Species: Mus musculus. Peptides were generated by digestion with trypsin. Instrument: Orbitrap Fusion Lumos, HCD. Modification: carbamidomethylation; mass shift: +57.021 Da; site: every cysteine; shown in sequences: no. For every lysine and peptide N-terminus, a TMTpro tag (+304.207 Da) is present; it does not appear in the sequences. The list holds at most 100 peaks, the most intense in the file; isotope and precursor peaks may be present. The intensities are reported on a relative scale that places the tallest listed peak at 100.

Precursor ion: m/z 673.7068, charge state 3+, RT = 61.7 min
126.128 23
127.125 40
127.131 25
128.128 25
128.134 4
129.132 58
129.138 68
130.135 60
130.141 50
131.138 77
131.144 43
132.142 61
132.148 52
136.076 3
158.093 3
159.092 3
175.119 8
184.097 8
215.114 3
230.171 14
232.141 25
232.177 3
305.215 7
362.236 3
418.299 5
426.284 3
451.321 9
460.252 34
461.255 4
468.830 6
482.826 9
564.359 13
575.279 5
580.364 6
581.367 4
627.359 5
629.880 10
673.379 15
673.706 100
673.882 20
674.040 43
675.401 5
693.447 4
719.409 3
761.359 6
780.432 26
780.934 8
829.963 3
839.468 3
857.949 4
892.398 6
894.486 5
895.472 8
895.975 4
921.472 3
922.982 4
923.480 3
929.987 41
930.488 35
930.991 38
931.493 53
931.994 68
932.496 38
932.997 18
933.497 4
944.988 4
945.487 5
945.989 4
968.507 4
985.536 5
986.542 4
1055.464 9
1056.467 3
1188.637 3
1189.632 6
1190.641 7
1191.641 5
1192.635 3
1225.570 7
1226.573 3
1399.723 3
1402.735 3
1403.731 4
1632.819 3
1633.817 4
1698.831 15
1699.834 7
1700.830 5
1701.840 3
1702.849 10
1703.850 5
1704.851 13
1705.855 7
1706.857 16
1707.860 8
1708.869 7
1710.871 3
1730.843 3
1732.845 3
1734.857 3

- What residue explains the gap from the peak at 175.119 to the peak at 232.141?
  A residue mass of 57.021, that of glycine (G), matches the observed gap of 57.022.

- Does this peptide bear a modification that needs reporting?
  No reportable modification.

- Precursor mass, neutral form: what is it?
  Take the m/z, subtract 1.00728, multiply what remains by 3, and you get 2018.099 Da.

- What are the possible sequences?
  GKGIYMWDVEGR
Chance of being right: 0.99

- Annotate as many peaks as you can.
  tag reporter (126.13), tag reporter (127.13), tag reporter (127.13), tag reporter (128.13), tag reporter (128.13), tag reporter (129.13), tag reporter (129.14), tag reporter (130.14), tag reporter (130.14), tag reporter (131.14), tag reporter (131.14), tag reporter (132.14), tag reporter (132.15), immonium Y (136.08), y1-17 (158.09), immonium W (159.09), y1 (175.12), y2-17 (215.11), y2 (232.14), cleaved tag (305.22), b1 (362.24), b3^2 (426.28), y4 (460.25), y4+i (461.26), b4^2 (482.83), b5^2 (564.36), y5 (575.28), b6^2 (629.88), precursor^3 (673.71), precursor^3+i (674.04), y6 (761.36), b8^2 (780.43), b8^2+i (780.93), b9^2 (829.96), y7 (892.40), b10^2 (894.49), y8 (1055.46), y8+i (1056.47), y10 (1225.57), y10+i (1226.57)

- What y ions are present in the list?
  y1, y2, y4, y5, y6, y7, y8 and y10.

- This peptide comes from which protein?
  Ornithine aminotransferase, mitochondrial (Oat, P29758), residues 65 to 76.

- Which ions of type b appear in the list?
  b1, b3, b4, b5, b6, b8, b9 and b10.

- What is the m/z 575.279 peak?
  The peak at m/z 575.279 comes from y5, that is, the last 5 residues (DVEGR), charge 1+.